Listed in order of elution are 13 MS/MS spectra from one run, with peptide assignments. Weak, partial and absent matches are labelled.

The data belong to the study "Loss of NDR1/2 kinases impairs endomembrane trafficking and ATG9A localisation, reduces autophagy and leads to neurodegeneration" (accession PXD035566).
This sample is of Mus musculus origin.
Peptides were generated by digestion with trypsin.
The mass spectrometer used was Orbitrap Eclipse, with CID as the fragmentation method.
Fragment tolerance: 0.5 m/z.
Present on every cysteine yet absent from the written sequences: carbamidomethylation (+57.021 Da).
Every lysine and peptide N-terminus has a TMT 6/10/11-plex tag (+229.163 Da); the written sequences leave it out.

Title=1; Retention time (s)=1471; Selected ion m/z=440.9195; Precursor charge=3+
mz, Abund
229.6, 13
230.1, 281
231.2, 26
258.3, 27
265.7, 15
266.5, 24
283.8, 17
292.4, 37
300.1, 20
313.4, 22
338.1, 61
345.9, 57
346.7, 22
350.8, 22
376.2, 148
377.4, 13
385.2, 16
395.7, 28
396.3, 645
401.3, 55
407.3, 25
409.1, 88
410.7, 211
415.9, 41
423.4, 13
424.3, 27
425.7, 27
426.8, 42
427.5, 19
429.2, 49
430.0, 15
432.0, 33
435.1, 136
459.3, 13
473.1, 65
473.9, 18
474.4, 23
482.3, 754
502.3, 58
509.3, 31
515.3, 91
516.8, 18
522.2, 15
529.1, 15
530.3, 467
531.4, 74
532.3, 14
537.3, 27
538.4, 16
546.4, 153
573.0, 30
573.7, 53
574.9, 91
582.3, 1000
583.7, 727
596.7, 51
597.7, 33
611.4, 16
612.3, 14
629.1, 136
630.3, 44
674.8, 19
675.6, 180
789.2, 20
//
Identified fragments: y1 376.2; y4(2+) 396.3; b2 401.3; b3 530.3; b4 629.1; y2-NH3 515.3; a3 502.3; parent-H2O(3+) 435.1; y1 M+1 377.4; b3 M+1 531.4; b4 M+1 630.3
Proposed peptide: GNEVCRK
Est. probability: 95%
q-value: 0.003
Taxon: Mus musculus

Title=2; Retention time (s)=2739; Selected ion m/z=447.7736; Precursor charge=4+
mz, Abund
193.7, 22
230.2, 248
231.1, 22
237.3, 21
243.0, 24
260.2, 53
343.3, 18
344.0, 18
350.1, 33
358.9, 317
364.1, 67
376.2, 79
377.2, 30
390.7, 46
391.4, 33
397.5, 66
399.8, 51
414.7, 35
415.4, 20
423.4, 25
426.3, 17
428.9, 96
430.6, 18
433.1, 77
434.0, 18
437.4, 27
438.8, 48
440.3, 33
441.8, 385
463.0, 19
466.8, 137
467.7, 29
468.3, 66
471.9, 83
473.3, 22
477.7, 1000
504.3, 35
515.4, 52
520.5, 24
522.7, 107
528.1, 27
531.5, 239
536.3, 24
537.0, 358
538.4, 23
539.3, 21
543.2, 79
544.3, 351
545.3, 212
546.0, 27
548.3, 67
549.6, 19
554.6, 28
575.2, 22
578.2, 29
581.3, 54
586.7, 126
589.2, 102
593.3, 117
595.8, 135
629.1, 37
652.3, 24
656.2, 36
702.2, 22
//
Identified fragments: y1 376.2; y4(2+) 358.9; y6(2+) 466.8; y7(2+) 531.5; y8(2+) 595.8; b5(2+) 428.9; b7(2+) 537.0; b8(2+) 593.3; b10(3+) 471.9
Proposed peptide: RVLEESELARK
Est. probability: 99%
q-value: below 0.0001
Taxon: Mus musculus

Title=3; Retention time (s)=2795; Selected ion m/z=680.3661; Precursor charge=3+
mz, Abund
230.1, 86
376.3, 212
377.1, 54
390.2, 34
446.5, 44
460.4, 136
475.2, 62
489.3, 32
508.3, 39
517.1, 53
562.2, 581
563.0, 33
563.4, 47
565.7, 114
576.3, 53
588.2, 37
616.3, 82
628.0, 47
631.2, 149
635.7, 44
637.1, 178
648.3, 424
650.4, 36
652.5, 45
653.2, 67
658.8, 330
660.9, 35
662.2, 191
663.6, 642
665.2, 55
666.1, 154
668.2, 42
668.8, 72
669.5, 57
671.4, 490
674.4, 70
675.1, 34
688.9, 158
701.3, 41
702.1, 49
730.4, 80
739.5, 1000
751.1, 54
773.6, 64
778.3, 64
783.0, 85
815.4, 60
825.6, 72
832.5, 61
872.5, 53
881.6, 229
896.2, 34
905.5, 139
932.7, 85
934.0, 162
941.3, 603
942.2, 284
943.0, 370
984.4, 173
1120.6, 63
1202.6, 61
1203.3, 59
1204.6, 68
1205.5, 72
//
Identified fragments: y1 376.3; y2 475.2; y3 576.3; y4 663.6; y5 778.3; y8 1120.6; y9(2+) 739.5; y11(2+) 825.6; b1 390.2; b3 562.2; b4(2+) 460.4; b6(2+) 565.7; b7(2+) 631.2; b8(2+) 688.9; b10(2+) 783.0; b11(2+) 832.5; y9-H2O(2+) 730.4; y1 M+1 377.1; b3 M+1 563.0
Proposed peptide: CGDKPNMDSTVK
Est. probability: 99%
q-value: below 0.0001
Taxon: Mus musculus

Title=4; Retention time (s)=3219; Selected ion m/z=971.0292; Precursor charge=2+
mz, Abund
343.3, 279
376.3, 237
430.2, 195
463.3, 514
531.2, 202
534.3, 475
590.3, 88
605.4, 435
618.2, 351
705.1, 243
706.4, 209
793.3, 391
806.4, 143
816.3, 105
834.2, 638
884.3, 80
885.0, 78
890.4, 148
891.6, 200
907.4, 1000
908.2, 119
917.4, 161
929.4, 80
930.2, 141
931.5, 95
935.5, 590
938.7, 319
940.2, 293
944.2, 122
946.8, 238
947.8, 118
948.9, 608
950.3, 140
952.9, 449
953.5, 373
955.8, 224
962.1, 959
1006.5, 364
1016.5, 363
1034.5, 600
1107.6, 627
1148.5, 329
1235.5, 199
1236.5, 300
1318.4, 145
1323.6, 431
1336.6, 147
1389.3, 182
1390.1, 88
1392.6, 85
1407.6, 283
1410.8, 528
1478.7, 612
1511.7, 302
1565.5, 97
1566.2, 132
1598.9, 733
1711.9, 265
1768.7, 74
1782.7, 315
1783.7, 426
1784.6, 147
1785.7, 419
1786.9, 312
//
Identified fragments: y1 376.3; y2 463.3; y3 534.3; y4 605.4; y5 706.4; y6 793.3; y7 907.4; y8 1006.5; y9 1107.6; y10 1236.5; y11 1323.6; y12 1410.8; y13 1511.7; y14 1598.9; b1 343.3; b2 430.2; b3 531.2; b4 618.2; b5 705.1; b6 834.2; b7 935.5; b8 1034.5; b9 1148.5; b10 1235.5; b11 1336.6; b12 1407.6; b13 1478.7; b14 1565.5; y7-NH3 890.4; y12-H2O 1392.6; b6-H2O 816.3; b7-H2O 917.4; b8-H2O 1016.5; b11-H2O 1318.4; a4 590.3; a6 806.4; parent-H2O(2+) 962.1; y7 M+1 908.2
Proposed peptide: LSTSSETVNSTAASK
Est. probability: 99%
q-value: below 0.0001
Taxon: Mus musculus

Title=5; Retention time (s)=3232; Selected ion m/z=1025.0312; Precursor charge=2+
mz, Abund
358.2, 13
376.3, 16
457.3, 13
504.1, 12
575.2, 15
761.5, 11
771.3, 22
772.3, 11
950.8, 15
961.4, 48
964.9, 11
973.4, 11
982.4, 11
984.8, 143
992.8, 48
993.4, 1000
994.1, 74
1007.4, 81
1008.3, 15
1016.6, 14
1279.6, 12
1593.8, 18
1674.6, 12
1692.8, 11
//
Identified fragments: y1 376.3; y4 761.5; b2 457.3; b5 771.3; b5 M+1 772.3
Proposed peptide: QVGQENQM[Oxidation]QWAQK
Est. probability: 90%
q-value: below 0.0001
Taxon: Mus musculus

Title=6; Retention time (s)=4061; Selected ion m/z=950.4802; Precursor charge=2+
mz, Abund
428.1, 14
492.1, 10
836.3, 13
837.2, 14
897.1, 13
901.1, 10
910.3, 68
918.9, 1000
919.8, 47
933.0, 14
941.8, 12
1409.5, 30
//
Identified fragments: no ion series assigned
Proposed peptide: M[Oxidation]DASLSTLGNCEK
Est. probability: 60%
Other contenders: none of these - 40%

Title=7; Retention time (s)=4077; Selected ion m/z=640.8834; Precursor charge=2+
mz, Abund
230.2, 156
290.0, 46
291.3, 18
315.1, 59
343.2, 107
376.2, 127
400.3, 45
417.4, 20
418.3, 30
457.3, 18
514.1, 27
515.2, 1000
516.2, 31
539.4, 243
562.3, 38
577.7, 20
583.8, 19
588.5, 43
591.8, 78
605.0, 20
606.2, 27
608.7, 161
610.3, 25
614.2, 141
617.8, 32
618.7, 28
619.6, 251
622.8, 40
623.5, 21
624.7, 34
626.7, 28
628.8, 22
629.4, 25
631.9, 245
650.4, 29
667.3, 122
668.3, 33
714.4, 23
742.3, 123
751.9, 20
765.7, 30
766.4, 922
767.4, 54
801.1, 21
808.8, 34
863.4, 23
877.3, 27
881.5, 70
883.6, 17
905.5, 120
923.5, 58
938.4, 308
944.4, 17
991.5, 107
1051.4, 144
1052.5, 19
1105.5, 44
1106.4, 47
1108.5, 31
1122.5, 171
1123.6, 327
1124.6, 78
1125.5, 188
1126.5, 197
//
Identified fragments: y1 376.2; y2 539.4; y3 667.3; y4 766.4; y5 881.5; y6 938.4; b1 343.2; b2 400.3; b3 515.2; b4 614.2; b5 742.3; b6 905.5; y3-NH3 650.4; y5-H2O 863.4; a1 315.1; a5 714.4; parent-H2O(2+) 631.9; b3 M+1 516.2; y3 M+1 668.3; y4 M+1 767.4
Proposed peptide: LGDVQYK
Est. probability: 99%
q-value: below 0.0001

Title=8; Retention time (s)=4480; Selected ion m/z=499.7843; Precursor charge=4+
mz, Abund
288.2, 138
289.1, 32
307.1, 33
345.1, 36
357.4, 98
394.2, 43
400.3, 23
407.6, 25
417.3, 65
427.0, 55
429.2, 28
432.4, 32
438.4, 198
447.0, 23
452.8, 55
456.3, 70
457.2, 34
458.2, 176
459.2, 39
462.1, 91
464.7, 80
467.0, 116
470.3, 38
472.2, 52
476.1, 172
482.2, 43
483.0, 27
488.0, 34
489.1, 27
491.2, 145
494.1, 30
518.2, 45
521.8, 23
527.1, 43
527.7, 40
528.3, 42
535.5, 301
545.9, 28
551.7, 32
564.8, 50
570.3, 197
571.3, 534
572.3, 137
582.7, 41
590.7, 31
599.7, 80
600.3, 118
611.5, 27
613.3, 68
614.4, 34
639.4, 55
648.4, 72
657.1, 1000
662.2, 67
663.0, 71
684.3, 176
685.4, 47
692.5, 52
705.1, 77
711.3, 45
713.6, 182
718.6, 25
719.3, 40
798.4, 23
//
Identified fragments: y2 288.2; y3 417.3; y5 613.3; y7(2+) 467.0; y8(2+) 535.5; y8(3+) 357.4; y9(2+) 599.7; y10(2+) 657.1; y10(3+) 438.4; y11(2+) 713.6; y11(3+) 476.1; b1 345.1; b2 458.2; b3 571.3; b4 684.3; b5 798.4; b9(3+) 462.1; b2 M+1 459.2; b3 M+1 572.3; y5 M+1 614.4; b4 M+1 685.4
Proposed peptide: DLLINEHRYPVEIR
Est. probability: 99%
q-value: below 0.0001

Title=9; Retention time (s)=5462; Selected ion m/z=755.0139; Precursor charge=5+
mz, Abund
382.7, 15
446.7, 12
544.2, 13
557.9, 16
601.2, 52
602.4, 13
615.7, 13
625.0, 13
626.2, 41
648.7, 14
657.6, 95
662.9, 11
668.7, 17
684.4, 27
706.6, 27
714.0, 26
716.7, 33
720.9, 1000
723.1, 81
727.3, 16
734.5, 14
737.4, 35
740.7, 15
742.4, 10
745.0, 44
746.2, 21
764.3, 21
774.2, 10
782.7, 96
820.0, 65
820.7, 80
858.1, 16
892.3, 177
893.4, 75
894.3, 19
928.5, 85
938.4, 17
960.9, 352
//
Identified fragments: y15(3+) 706.6; y17(3+) 782.7; y21(3+) 928.5; y22(3+) 960.9; b5 601.2; b6 764.3; b7 892.3; b11(2+) or y7(2+) 657.6; b7 M+1 893.4
Proposed peptide: GAGEGYQPPNIILDIQPGGNHVIEDSHKK
Est. probability: 90%
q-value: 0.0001
Taxon: Mus musculus

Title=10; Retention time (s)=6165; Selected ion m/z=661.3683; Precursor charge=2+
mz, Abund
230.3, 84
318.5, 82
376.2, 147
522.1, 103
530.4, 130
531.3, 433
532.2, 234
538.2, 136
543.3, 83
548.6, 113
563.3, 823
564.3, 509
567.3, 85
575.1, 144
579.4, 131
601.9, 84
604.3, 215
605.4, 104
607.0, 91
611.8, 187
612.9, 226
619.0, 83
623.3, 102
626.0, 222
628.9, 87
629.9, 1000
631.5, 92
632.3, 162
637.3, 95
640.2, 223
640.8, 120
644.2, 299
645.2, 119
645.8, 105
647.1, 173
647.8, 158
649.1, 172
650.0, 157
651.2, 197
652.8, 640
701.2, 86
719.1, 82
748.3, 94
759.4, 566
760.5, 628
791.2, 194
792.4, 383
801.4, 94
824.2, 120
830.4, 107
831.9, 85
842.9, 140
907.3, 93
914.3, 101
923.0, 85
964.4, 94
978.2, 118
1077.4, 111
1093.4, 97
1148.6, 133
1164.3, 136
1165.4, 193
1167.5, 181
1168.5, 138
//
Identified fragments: y5 563.3; b3 531.3; b5 759.4; b6 830.4
Proposed peptide: SVDLDAFVAR
Est. probability: 90%
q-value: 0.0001
Taxon: Mus musculus

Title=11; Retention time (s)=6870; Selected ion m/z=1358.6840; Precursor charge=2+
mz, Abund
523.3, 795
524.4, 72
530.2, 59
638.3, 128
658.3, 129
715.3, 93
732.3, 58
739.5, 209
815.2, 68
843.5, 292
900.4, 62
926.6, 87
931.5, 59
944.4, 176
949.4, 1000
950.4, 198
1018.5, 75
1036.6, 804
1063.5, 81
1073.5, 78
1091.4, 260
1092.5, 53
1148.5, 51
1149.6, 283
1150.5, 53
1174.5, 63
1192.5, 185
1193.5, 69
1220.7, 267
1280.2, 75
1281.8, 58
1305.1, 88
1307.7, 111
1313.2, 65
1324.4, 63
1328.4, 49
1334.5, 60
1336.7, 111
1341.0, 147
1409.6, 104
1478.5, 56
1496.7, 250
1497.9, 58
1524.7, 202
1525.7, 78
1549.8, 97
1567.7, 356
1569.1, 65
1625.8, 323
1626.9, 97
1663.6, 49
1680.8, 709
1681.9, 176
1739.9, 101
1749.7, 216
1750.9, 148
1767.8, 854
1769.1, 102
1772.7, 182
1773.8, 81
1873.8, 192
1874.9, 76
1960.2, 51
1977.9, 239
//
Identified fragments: y2 523.3; y3 638.3; y4 739.5; y6 949.4; y7 1036.6; y8 1149.6; y9 1220.7; y10 1307.7; y12 1524.7; y13 1625.8; y14 1772.7; y15 1873.8; b3 530.2; b4 658.3; b5 715.3; b6 843.5; b7 944.4; b8 1091.4; b9 1192.5; b11 1409.6; b12 1496.7; b13 1567.7; b14 1680.8; b15 1767.8; b17 1977.9; y6-H2O 931.5; y7-H2O 1018.5; b8-H2O 1073.5; b9-H2O 1174.5; b10-H2O 1334.5; b13-H2O 1549.8; b14-NH3 1663.6; b15-H2O 1749.7; a8 1063.5; y2 M+1 524.4; y6 M+1 950.4; b8 M+1 1092.5; y8 M+1 1150.5; b9 M+1 1193.5; y12 M+1 1525.7; y13 M+1 1626.9; b14 M+1 1681.9; b15-H2O M+1 1750.9; y14 M+1 1773.8; y15 M+1 1874.9
Proposed peptide: GENQGQTFTCGSALSPITDFK
Est. probability: 99%
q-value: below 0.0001
Taxon: Mus musculus

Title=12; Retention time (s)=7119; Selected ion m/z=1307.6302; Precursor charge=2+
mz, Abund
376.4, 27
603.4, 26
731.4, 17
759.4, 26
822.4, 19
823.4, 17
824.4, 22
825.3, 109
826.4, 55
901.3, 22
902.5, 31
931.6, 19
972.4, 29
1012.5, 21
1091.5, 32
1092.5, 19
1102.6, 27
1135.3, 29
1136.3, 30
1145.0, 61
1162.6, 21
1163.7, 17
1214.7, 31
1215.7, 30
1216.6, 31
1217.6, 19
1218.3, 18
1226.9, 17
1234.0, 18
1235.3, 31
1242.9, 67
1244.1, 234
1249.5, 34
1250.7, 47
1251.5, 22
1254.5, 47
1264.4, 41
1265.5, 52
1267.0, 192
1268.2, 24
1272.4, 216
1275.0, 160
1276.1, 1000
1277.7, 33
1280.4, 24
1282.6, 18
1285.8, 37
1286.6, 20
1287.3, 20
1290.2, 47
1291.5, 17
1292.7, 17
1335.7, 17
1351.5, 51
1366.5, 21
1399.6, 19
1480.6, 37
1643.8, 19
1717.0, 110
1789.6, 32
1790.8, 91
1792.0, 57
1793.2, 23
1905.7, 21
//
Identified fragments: y1 376.4; y3 603.4; y7 1091.5; y8 1162.6; y9 1249.5; y13 1789.6; b5 825.3; b6 972.4; b7 1135.3; b8 1264.4; b5 M+1 826.4; y7 M+1 1092.5; y8 M+1 1163.7
Proposed peptide: EYGMDFYETSACTNLNIK
Est. probability: 90%
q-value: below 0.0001
Taxon: Mus musculus

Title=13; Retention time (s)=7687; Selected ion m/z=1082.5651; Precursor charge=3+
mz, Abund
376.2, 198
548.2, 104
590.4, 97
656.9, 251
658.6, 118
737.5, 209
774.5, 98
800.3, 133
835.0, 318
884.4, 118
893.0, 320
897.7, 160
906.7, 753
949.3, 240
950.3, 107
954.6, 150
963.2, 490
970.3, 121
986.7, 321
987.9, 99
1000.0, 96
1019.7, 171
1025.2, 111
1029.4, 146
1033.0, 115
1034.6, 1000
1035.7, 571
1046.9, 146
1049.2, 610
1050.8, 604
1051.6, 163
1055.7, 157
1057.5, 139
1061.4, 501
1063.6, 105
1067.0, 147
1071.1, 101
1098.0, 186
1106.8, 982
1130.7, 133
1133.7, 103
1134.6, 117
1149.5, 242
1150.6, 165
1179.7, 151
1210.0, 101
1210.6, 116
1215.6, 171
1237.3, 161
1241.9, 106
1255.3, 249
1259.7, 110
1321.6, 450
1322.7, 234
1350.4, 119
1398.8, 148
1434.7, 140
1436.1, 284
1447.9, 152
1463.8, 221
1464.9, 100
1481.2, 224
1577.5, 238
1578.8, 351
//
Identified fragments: y1 376.2; y3 590.4; y4 737.5; y7 1034.6; y8 1149.5; y10 1321.6; y11 1434.7; y13(2+) 835.0; y16(2+) 1000.0; y18(2+) 1057.5; b10 1133.7; b14 1463.8; b17(2+) 906.7; b18(2+) 963.2; b20(2+) 1049.2; b21(2+) 1106.8; b24(2+) 1255.3; b27(2+) 1436.1; y7 M+1 1035.7; y8 M+1 1150.6; y10 M+1 1322.7; b14 M+1 1464.9
Proposed peptide: GNSGLGFSIAGGTDNPHIGDDPSIFITK
Est. probability: 90%
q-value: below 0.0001